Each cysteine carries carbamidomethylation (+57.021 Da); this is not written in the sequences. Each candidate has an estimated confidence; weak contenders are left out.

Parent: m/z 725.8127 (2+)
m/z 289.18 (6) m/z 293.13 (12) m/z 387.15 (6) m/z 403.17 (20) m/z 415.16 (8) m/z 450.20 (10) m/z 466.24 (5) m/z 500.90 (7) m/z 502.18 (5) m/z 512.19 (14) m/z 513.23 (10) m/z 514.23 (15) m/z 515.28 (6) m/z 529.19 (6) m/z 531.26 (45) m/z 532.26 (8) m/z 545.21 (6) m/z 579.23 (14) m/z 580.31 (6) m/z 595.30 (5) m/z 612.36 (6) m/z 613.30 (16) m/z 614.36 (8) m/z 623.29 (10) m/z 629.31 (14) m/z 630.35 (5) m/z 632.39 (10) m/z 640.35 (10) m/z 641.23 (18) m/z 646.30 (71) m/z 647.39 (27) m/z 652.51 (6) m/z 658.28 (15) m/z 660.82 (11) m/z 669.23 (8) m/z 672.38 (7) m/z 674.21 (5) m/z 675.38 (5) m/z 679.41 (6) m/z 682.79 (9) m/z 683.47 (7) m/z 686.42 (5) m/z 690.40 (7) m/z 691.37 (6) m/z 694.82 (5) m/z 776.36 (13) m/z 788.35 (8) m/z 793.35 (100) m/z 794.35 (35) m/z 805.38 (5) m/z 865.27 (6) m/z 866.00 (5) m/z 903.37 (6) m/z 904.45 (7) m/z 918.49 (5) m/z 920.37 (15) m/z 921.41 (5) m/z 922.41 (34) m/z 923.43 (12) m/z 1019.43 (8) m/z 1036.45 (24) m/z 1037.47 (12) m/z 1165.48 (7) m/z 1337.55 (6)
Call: IGDENEFDQNNR (almost certain, 99%)
Modifications: none
Calculated mass: 1449.6120 Da
Protein match: Uncharacterized protein (mhp493, Q600G2)
Residues: 812-823
Measured neutral mass: 1449.611 Da
Peptide ends: one end was not made by the enzyme
Order not fixed by the main ion series: G2-D3, N11-R12
Peak labels:
289.18	y2
387.15	a4
403.17	y3
415.16	b4
512.19	b5-NH3
514.23	y4-NH3
515.28	y4-NH3 iso1
529.19	b5
531.26	y4
532.26	y4 iso1
629.31	y5-NH3
640.35	b6-H2O
641.23	b6-NH3
646.30	y5
647.39	y5 iso1
658.28	b6
669.23	y11++
776.36	y6-NH3
788.35	b7-NH3
793.35	y6
794.35	y6 iso1
805.38	b7
903.37	b8-NH3
904.45	y7-H2O
920.37	b8
921.41	b8 iso1
922.41	y7
923.43	y7 iso1
1019.43	y8-NH3
1036.45	y8
1037.47	y8 iso1
1165.48	y9
1337.55	y11

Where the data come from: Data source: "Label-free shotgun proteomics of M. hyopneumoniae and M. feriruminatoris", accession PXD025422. Species in the dataset: Mesomycoplasma hyopneumoniae 232 and Mycoplasma feriruminatoris. Conditions of this sample: strain: 232; material: cells; medium: Hayflick medium without glucose with 0.5% sodium pyruvate; time: 48 h growth. Proteins were digested with trypsin. Acquisition: CID on LTQ Orbitrap Velos. Expect fragment mass errors of up to 0.5 m/z.